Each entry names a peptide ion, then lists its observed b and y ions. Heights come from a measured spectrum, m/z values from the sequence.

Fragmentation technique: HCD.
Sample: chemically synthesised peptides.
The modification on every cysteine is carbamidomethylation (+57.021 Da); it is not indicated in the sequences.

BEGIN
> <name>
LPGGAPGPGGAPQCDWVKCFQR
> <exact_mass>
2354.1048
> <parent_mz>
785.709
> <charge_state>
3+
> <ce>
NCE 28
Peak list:
1. 175.119 [3%] = y1
2. 211.144 [3%] = b2
3. 303.178 [1%] = y2
4. 325.187 [3%] = b4
5. 369.689 [2%] = y5 2+
6. 396.224 [22%] = b5
7. 450.246 [3%] = y3
8. 512.263 [5%] = y7 2+
9. 550.298 [3%] = b7
10. 569.777 [1%] = y8 2+
11. 610.277 [9%] = y4
12. 649.792 [2%] = y9 2+
13. 704.373 [1%] = b9
14. 738.372 [12%] = y5
15. 761.394 [2%] = b10
16. 762.348 [19%] = y11 2+
17. 797.866 [3%] = y12 2+
18. 826.377 [3%] = y13 2+
19. 832.431 [11%] = b11
20. 837.440 [6%] = y6
21. 854.888 [3%] = y14 2+
22. 903.414 [18%] = y15 2+
23. 931.925 [12%] = y16 2+
24. 980.451 [100%] = y17 2+
25. 1015.970 [2%] = y18 2+
26. 1023.519 [6%] = y7
27. 1044.481 [2%] = y19 2+
28. 1057.542 [2%] = b13
29. 1072.991 [13%] = y20 2+
30. 1121.518 [3%] = y21 2+
31. 1138.546 [3%] = y8
32. 1298.577 [4%] = y9
33. 1332.600 [3%] = b15
34. 1523.688 [8%] = y11
END

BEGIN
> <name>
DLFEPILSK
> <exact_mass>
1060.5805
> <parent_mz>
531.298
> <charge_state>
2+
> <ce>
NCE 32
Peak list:
1. 147.113 [5%] = y1
2. 229.118 [44%] = b2
3. 234.145 [12%] = y2
4. 279.186 [5%] = y5 2+
5. 347.229 [23%] = y3
6. 376.187 [9%] = b3
7. 417.242 [2%] = y7 2+
8. 460.313 [2%] = y4
9. 557.366 [100%] = y5
10. 686.408 [26%] = y6
11. 833.477 [75%] = y7
END

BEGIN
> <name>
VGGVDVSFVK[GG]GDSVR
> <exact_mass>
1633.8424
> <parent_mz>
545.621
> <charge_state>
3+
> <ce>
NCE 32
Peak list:
1. 157.097 [47%] = b2
2. 175.119 [13%] = y1
3. 214.119 [20%] = b3
4. 274.187 [2%] = y2
5. 313.187 [3%] = b4
6. 361.219 [22%] = y3
7. 388.206 [16%] = y6 2+
8. 428.214 [17%] = b5
9. 437.741 [15%] = y7 2+
10. 476.246 [9%] = y4
11. 511.275 [8%] = y8 2+
12. 527.282 [3%] = b6
13. 533.268 [100%] = y5
14. 554.791 [15%] = y9 2+
15. 604.325 [6%] = y10 2+
16. 614.314 [2%] = b7
17. 661.839 [10%] = y11 2+
18. 711.373 [14%] = y12 2+
19. 739.884 [7%] = y13 2+
20. 761.383 [9%] = b8
21. 768.394 [13%] = y14 2+
22. 775.406 [77%] = y6
23. 874.474 [41%] = y7
24. 1021.543 [33%] = y8
25. 1108.575 [71%] = y9
26. 1207.643 [8%] = y10
27. 1322.670 [8%] = y11
END

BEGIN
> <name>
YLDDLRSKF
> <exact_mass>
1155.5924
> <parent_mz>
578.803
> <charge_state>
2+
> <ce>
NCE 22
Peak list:
1. 166.086 [14%] = y1
2. 277.155 [45%] = b2
3. 294.181 [3%] = y2
4. 381.213 [2%] = y3
5. 383.216 [2%] = y6 2+
6. 392.182 [13%] = b3
7. 440.730 [16%] = y7 2+
8. 496.264 [48%] = b8 2+
9. 497.272 [23%] = y8 2+
10. 507.209 [13%] = b4
11. 537.314 [5%] = y4
12. 650.398 [18%] = y5
13. 765.425 [18%] = y6
14. 776.394 [6%] = b6
15. 863.426 [8%] = b7
16. 880.452 [100%] = y7
17. 991.521 [10%] = b8
18. 993.536 [12%] = y8
END

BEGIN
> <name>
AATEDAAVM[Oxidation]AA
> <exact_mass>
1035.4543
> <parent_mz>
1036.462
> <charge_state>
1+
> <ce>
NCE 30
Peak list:
1. 244.129 [23%] = b3
2. 308.127 [58%] = y3
3. 407.196 [30%] = y4
4. 488.199 [67%] = b5
5. 559.236 [100%] = b6
6. 630.273 [100%] = b7
7. 729.341 [45%] = b8
END

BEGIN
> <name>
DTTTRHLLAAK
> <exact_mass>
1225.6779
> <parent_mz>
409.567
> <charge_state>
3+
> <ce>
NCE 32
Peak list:
1. 147.113 [99%] = y1
2. 217.082 [27%] = b2
3. 218.150 [85%] = y2
4. 258.181 [3%] = y5 2+
5. 289.187 [73%] = y3
6. 326.711 [7%] = y6 2+
7. 356.672 [36%] = b6 2+
8. 402.271 [57%] = y4
9. 404.761 [6%] = y7 2+
10. 413.214 [52%] = b7 2+
11. 455.285 [47%] = y8 2+
12. 469.756 [31%] = b8 2+
13. 505.275 [19%] = b9 2+
14. 505.809 [100%] = y9 2+
15. 515.355 [18%] = y5
16. 540.793 [3%] = b10 2+
17. 556.333 [15%] = y10 2+
18. 575.278 [38%] = b5
19. 652.414 [9%] = y6
20. 712.337 [79%] = b6
21. 825.421 [16%] = b7
22. 938.505 [2%] = b8
END

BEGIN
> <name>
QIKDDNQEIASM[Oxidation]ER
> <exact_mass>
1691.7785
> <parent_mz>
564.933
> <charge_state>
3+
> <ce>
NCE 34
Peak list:
1. 175.119 [23%] = y1
2. 242.150 [3%] = b2
3. 304.162 [10%] = y2
4. 305.137 [2%] = y5 2+
5. 357.674 [8%] = b6 2+
6. 421.704 [2%] = b7 2+
7. 451.197 [10%] = y3
8. 490.229 [3%] = y8 2+
9. 538.229 [44%] = y4
10. 600.299 [6%] = b5
11. 609.266 [100%] = y5
12. 714.342 [12%] = b6
13. 722.350 [49%] = y6
14. 726.325 [2%] = y12 2+
15. 842.400 [2%] = b7
16. 851.393 [16%] = y7
17. 971.443 [6%] = b8
END

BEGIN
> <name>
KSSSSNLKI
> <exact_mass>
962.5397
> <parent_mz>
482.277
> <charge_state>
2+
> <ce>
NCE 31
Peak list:
1. 132.102 [13%] = y1
2. 216.134 [10%] = b2
3. 260.197 [53%] = y2
4. 591.273 [40%] = b6
5. 704.357 [100%] = b7
6. 748.420 [23%] = y7
7. 832.452 [20%] = b8
8. 835.452 [87%] = y8
END

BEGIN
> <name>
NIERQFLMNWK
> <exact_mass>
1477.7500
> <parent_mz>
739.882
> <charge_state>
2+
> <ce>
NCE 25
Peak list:
1. 147.113 [51%] = y1
2. 228.134 [15%] = b2
3. 333.192 [62%] = y2
4. 357.177 [5%] = b3
5. 447.235 [48%] = y3
6. 451.248 [10%] = b7 2+
7. 513.278 [12%] = b4
8. 561.797 [26%] = y8 2+
9. 573.790 [19%] = b9 2+
10. 578.276 [27%] = y4
11. 626.319 [16%] = y9 2+
12. 641.337 [10%] = b5
13. 666.830 [25%] = b10 2+
14. 682.861 [9%] = y10 2+
15. 691.360 [17%] = y5
16. 788.405 [24%] = b6
17. 838.428 [11%] = y6
18. 901.489 [55%] = b7
19. 966.487 [6%] = y7
20. 1032.530 [71%] = b8
21. 1122.588 [5%] = y8
22. 1146.572 [100%] = b9
23. 1251.630 [8%] = y9
24. 1332.652 [45%] = b10
END

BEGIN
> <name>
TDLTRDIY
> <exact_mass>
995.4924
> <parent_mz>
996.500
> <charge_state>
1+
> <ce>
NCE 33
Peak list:
1. 217.082 [5%] = b2
2. 330.166 [7%] = b3
3. 431.214 [4%] = b4
4. 566.293 [5%] = y4
5. 587.315 [12%] = b5
6. 667.341 [6%] = y5
7. 702.342 [30%] = b6
8. 780.425 [100%] = y6
9. 815.426 [8%] = b7
10. 895.452 [2%] = y7
END